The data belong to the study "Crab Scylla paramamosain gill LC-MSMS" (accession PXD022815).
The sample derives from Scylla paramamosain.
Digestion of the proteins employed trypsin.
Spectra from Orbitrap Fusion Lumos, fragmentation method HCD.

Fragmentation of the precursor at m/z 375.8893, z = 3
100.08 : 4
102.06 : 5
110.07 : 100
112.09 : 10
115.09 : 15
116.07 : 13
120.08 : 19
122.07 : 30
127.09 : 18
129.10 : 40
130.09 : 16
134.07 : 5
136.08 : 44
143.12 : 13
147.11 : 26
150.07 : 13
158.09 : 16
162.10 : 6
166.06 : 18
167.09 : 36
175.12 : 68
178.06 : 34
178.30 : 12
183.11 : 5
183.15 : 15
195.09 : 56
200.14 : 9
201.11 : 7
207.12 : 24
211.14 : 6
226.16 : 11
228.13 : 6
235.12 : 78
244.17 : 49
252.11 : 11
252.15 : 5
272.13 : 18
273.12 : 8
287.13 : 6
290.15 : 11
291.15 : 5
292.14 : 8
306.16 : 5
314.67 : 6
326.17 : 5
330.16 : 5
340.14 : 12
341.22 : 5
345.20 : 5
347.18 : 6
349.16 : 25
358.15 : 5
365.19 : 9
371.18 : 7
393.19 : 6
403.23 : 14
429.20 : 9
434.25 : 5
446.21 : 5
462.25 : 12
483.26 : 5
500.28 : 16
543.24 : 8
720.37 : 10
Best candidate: GHPHNLLLPK, 99%
Mods: none; Calculated monoisotopic mass: 1124.6455 Da; Bonds covered: 6 of 9; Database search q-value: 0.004; Termini: one end was not made by the enzyme; Stretches of unproven order: G1-H2
Marked peaks: 147.11 -> y1 | 244.17 -> y2 | 195.09 -> b2 | 292.14 -> b3 | 429.20 -> b4 | 543.24 -> b5 | 272.13 -> b5 2+ | 129.10 -> y1-H2O | 130.09 -> y1-NH3 | 226.16 -> y2-H2O | 167.09 -> a2 | 341.22 -> NLL internal | 349.16 -> PHN internal | 365.19 -> HNL internal | 462.25 -> PHNL internal | 110.07 -> immonium H